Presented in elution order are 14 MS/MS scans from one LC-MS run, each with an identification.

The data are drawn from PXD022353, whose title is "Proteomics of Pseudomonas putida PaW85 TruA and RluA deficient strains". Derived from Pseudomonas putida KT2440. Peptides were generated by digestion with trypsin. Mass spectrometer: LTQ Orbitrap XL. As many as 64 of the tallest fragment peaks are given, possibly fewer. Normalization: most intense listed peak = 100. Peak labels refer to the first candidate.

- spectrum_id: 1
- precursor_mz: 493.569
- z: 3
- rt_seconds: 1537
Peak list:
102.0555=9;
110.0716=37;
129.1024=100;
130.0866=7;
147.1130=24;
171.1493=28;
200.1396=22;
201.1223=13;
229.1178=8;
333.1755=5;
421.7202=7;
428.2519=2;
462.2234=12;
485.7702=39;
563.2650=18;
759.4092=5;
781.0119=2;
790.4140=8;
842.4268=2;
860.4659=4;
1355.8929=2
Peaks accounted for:
mz,ion
102.0555,imm E
129.1024,y1-H2O
130.0866,y1-NH3
147.1130,y1
200.1396,b2
333.1755,y3
428.2519,b4
462.2234,y4
563.2650,y5
Proposed peptide: AKVESEGNTTEGEK, strong, 90%
Explained intensity: 56%; Bond coverage: 6 of 13; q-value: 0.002; Protein's organism: Pseudomonas putida

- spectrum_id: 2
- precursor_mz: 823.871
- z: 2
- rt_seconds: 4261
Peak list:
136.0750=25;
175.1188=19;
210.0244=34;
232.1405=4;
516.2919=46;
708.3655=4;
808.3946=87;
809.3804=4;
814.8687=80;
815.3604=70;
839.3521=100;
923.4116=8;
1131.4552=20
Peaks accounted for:
mz,ion
136.0750,imm Y
175.1188,y1
232.1405,y2
516.2919,y5
808.3946,y7
814.8687,prec-H2O²⁺
815.3604,prec-NH3²⁺
839.3521,b7
1131.4552,b9
Proposed peptide: SSYTREDYENAVGR, strong, 90%
Explained intensity: 90%; Bond coverage: 4 of 13; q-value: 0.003; Protein's organism: Pseudomonas putida

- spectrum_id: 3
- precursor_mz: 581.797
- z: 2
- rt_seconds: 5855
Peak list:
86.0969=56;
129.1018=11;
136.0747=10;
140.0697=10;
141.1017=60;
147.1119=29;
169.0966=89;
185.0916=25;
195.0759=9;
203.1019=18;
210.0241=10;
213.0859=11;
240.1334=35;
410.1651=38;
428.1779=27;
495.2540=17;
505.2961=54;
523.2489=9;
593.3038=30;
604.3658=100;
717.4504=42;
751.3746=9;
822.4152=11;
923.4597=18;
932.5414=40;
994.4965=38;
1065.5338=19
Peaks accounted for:
mz,ion
129.1018,y1-H2O
136.0747,imm Y
141.1017,a2
147.1119,y1
169.0966,b2
185.0916,int(SP)
240.1334,b3
593.3038,y4
751.3746,y6
822.4152,y7
923.4597,y8
994.4965,y9
1065.5338,y10
Proposed peptide: PAATAASPWYK, very strong, 99%
Explained intensity: 46%; Bond coverage: 7 of 10; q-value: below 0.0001; Protein's organism: Pseudomonas putida

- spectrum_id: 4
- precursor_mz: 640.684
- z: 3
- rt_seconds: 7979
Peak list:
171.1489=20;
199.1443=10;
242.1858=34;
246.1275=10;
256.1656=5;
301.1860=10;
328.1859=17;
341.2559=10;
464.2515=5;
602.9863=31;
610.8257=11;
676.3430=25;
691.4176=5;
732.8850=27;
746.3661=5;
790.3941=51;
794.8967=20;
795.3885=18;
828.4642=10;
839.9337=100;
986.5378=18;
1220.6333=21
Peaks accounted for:
mz,ion
242.1858,b2
301.1860,y3
328.1859,int(VDL)
341.2559,b3
464.2515,y4
602.9863,y16³⁺
610.8257,y11²⁺
676.3430,y12²⁺
691.4176,y6
732.8850,y13²⁺
790.3941,y14²⁺
828.4642,y7
839.9337,y15²⁺
986.5378,y9
1220.6333,y11
Proposed peptide: LKVDLMSFSAHKVYGPK, very strong, 99%
Explained intensity: 81%; Bond coverage: 11 of 16; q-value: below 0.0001; Protein's organism: Pseudomonas putida

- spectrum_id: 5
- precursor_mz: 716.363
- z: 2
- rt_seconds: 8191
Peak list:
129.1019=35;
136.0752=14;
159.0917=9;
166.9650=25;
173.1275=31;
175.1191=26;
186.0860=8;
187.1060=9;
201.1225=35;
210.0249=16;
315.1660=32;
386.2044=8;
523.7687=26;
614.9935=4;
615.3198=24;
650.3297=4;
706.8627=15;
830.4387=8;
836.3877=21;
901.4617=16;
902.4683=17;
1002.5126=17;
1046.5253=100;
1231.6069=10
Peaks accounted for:
mz,ion
159.0917,imm W
173.1275,a2
175.1191,y1
186.0860,int(NA)
201.1225,b2
315.1660,b3
386.2044,b4
523.7687,y9²⁺
650.3297,y5
836.3877,y7
1046.5253,y9
1231.6069,y11
Proposed peptide: SLNAPLADSTTWR, very strong, 99%
Explained intensity: 61%; Bond coverage: 6 of 12; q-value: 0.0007; Protein's organism: Pseudomonas putida

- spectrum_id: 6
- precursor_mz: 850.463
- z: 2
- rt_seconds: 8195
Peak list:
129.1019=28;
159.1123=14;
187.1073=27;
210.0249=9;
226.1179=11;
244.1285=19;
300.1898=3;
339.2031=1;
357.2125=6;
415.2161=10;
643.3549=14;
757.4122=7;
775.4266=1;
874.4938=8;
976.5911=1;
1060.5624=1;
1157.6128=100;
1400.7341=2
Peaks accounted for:
mz,ion
159.1123,a2
187.1073,b2
244.1285,int(DK)
300.1898,b3
357.2125,int(LDK)
415.2161,b4
643.3549,y12²⁺
757.4122,y14²⁺
775.4266,y7
874.4938,y8
1060.5624,y10
1157.6128,y11
1400.7341,y13
Proposed peptide: SVLDKPADVTLGEISR, strong, 90%
Explained intensity: 81%; Bond coverage: 7 of 15; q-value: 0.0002; Protein's organism: Pseudomonas putida

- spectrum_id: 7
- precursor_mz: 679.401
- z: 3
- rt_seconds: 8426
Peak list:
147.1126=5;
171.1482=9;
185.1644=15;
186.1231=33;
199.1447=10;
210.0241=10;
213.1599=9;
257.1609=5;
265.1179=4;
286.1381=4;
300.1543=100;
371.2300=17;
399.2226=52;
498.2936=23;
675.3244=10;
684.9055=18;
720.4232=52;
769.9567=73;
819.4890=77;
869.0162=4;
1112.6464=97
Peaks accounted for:
mz,ion
147.1126,y1
171.1482,int(VV-CO)
185.1644,int(LV-CO)
186.1231,int(GK)
199.1447,int(VV)
213.1599,int(LV)
257.1609,int(AGK)
300.1543,b3
371.2300,a4
399.2226,b4
498.2936,b5
684.9055,y13²⁺
720.4232,y14²⁺
769.9567,y15²⁺
819.4890,y16²⁺
869.0162,y17²⁺
1112.6464,y10
Proposed peptide: ADLVVVAAGKPGLVKGEWVK, strong, 90%
Explained intensity: 95%; Bond coverage: 7 of 19; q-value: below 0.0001; Protein's organism: Pseudomonas putida

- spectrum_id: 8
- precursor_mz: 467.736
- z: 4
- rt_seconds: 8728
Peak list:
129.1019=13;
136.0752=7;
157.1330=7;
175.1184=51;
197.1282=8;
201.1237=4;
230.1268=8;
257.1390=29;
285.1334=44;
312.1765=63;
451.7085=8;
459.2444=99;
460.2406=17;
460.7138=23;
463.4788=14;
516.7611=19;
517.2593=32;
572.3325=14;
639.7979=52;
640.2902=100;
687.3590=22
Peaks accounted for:
mz,ion
175.1184,y1
230.1268,y3²⁺
257.1390,int(FH-CO)
285.1334,int(FH)
312.1765,y2
459.2444,y3
460.7138,b8-NH3²⁺
463.4788,prec-NH3⁴⁺
516.7611,y8²⁺
517.2593,b9-NH3²⁺
572.3325,y4
639.7979,b11-H2O²⁺
640.2902,b11-NH3²⁺
687.3590,y5
Proposed peptide: QLDHGRETLMDIFHR, strong, 90%
Explained intensity: 90%; Bond coverage: 6 of 14; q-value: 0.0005; Protein's organism: Pseudomonas putida

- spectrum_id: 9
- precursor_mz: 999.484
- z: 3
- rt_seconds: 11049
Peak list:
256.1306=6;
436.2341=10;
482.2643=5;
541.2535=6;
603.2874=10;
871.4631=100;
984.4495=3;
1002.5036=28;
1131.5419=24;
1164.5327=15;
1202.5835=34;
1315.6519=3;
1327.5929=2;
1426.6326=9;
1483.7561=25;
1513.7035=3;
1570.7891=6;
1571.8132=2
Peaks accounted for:
mz,ion
256.1306,int(SPA)
436.2341,y8²⁺
482.2643,int(PAIAE)
871.4631,y8
984.4495,b9-NH3
1002.5036,y9
1131.5419,y10
1164.5327,b10
1202.5835,y11
1327.5929,b11
1483.7561,y14
1513.7035,b13
1570.7891,y15
Proposed peptide: QLADQYPNAYYVSPAIAEMPAQSDVVR, strong, 90%
Explained intensity: 89%; Bond coverage: 8 of 26; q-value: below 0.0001; Protein's organism: Pseudomonas putida

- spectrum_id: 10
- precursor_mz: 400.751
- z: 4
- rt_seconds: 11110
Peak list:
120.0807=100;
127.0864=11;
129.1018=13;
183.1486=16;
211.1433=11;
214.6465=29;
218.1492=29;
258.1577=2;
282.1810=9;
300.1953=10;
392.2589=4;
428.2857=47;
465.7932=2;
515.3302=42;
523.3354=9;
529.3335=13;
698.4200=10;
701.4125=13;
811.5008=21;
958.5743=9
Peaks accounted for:
mz,ion
120.0807,imm F
129.1018,b2²⁺
183.1486,int(PI-CO)
211.1433,int(PI)
214.6465,y4²⁺
218.1492,y2
282.1810,int(PIA)
428.2857,y4
529.3335,y5
811.5008,b8
958.5743,b9
Proposed peptide: KKADALLAFLTPIAK, strong, 90%
Explained intensity: 74%; Bond coverage: 6 of 14; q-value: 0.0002; Protein's organism: Pseudomonas putida

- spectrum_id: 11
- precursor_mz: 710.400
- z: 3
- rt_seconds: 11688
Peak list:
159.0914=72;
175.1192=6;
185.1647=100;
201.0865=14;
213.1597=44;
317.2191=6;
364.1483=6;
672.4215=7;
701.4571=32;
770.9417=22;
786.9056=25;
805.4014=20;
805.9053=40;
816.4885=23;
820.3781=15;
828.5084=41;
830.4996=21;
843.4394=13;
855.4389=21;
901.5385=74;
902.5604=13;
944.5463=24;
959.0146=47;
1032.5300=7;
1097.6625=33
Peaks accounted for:
mz,ion
185.1647,a2
201.0865,int(AE)
213.1597,b2
317.2191,y3
701.4571,y7
830.4996,y8
901.5385,y9
959.0146,y18²⁺
1032.5300,b9
1097.6625,y11
Proposed peptide: IVSFNLDKDPVAEGTLLGIK, strong, 90%
Explained intensity: 52%; Bond coverage: 6 of 19; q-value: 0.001; Protein's organism: Pseudomonas putida

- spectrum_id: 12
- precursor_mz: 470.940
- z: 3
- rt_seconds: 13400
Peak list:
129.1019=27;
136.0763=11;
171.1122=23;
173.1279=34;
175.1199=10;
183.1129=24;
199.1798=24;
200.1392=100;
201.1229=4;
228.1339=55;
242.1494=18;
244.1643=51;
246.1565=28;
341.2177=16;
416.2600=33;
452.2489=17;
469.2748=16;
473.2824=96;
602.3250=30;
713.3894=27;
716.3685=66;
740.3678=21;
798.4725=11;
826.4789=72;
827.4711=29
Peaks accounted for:
mz,ion
171.1122,int(LG)
175.1199,y1
200.1392,a2
228.1339,b2
242.1494,int(LGA)
246.1565,y2
341.2177,b3
416.2600,y4
452.2489,b5-NH3
469.2748,b5
473.2824,y5
602.3250,y6
716.3685,y7
Proposed peptide: NLLGAILNEGGLAR, very strong, 99%
Explained intensity: 60%; Bond coverage: 9 of 13; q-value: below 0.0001; Protein's organism: Pseudomonas putida

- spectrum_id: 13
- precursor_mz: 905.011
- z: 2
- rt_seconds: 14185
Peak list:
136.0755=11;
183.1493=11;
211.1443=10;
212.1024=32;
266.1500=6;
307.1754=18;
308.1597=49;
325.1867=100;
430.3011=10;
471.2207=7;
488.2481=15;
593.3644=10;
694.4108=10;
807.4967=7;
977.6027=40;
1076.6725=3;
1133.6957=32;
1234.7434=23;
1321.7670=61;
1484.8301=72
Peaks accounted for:
mz,ion
136.0755,imm Y
183.1493,int(PI-CO)
211.1443,int(PI)
212.1024,b2
307.1754,b3-H2O
308.1597,b3-NH3
325.1867,b3
430.3011,y4
471.2207,b4-NH3
488.2481,b4
593.3644,y5
694.4108,y6
807.4967,y7
977.6027,y9
1076.6725,y10
1133.6957,y11
1234.7434,y12
1321.7670,y13
1484.8301,y14
Proposed peptide: NPIYSTGVGLLTYGLLK, very strong, 99%
Explained intensity: 99%; Bond coverage: 11 of 16; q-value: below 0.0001; Protein's organism: Pseudomonas putida

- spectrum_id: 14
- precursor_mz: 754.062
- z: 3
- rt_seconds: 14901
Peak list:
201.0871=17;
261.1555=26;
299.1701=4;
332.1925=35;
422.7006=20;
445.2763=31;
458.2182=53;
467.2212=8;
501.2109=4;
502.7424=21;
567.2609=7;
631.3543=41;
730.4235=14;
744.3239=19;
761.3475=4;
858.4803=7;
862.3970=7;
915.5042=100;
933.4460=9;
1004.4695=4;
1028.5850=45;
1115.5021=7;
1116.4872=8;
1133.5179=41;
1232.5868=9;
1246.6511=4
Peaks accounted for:
mz,ion
201.0871,int(AE)
261.1555,y2
299.1701,int(IGQ)
332.1925,y3
445.2763,y4
631.3543,y5
730.4235,y6
744.3239,b7-NH3
761.3475,b7
858.4803,y7
862.3970,b8
915.5042,y8
933.4460,b9
1004.4695,b10
1028.5850,y9
1115.5021,b11-H2O
1116.4872,b11-NH3
1133.5179,b11
1232.5868,b12
Proposed peptide: QGFNSNLTAAEVIGQVWLANK, strong, 85% or QGFNSNLTAAEVIGQVWIANK, very weak, 10%
Explained intensity: 78%; Bond coverage: 13 of 20; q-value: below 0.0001; Protein's organism: Pseudomonas putida